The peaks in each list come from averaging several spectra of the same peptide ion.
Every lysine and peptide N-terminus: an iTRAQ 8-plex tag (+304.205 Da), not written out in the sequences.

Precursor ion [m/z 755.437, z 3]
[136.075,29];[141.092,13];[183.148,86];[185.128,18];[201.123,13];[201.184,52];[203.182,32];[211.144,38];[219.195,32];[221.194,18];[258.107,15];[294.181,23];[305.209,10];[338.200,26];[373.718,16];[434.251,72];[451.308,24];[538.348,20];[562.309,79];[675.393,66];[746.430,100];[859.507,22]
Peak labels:
746.430  b4
183.148  int PL-CO
562.309  b2
434.251  b1
675.393  b3
211.144  int PL
451.308  y1
859.507  b5
538.348  y2
185.128  int LA
258.107  int AAD
305.209  cleaved tag
Assignment: EQLALAADVPLTAESK
ID confidence: 90%
Mods: only the fixed ones
Chemical formula: C86[13C]14H170N24[15N]2O32
Calculated monoisotopic mass: 2263.2885 Da
Intensity explained: 68%
Bonds covered: 7 of 15
Protein: Acyl carrier protein 4, chloroplastic (ACP4, Q9SW21)
Position in protein: 65-80

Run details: organism=Arabidopsis thaliana. Fragmented by HCD.